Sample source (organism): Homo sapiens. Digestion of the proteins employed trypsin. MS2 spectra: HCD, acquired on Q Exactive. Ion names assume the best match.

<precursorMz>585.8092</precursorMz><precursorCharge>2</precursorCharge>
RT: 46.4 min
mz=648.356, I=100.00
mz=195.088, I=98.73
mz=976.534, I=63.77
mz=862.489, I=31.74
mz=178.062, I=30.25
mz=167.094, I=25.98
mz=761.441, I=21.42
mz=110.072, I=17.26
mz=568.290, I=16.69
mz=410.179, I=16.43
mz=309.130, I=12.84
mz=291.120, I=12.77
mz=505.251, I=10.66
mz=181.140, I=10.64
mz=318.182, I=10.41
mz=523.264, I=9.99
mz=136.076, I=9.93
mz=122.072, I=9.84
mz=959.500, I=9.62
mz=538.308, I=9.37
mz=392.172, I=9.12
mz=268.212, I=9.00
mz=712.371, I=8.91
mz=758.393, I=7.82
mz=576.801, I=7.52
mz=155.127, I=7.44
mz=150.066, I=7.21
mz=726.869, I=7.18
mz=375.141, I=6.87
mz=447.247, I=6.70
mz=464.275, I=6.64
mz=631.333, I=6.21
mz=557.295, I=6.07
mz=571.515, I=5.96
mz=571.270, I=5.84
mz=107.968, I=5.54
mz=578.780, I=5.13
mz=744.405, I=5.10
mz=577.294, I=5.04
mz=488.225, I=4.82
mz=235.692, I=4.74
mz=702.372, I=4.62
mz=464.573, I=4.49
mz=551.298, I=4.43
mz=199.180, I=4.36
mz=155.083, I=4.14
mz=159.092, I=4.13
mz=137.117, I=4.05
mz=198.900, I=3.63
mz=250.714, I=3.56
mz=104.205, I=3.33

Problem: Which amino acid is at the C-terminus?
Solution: Arginine, R.

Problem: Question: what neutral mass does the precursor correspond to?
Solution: The calculation (m/z − 1.00728) × 2 returns 1169.604 Da.

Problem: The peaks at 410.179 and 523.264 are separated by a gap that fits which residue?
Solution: The peaks are 113.085 apart, matching leucine or isoleucine (L/I) with residue mass 113.084.

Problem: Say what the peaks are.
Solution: 181.140 y1 | 464.275 y3 | 551.298 y4 | 648.356 y5 | 761.441 y6 | 862.489 y7 | 976.534 y8 | 557.295 y9 2+ | 195.088 b2 | 309.130 b3 | 410.179 b4 | 523.264 b5 | 447.247 y3-NH3 | 631.333 y5-NH3 | 959.500 y8-NH3 | 291.120 b3-H2O | 392.172 b4-H2O | 505.251 b5-H2O | 167.094 a2 | 576.801 precursor-H2O 2+ | 577.294 precursor-NH3 2+ | 110.072 immonium H | 159.092 immonium W

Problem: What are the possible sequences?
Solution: GHNTLPSPWR[Label:13C(6)]
Confidence: 99%
Other possibilities: none in contention

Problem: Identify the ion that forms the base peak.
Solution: Peak at m/z 648.356, assigned y5: the last 5 residues (PSPWR), charge 1+.

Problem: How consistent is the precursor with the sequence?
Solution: The calculated m/z comes out at 585.8091, for an error of +0.1 ppm.

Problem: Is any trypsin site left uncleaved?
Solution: No.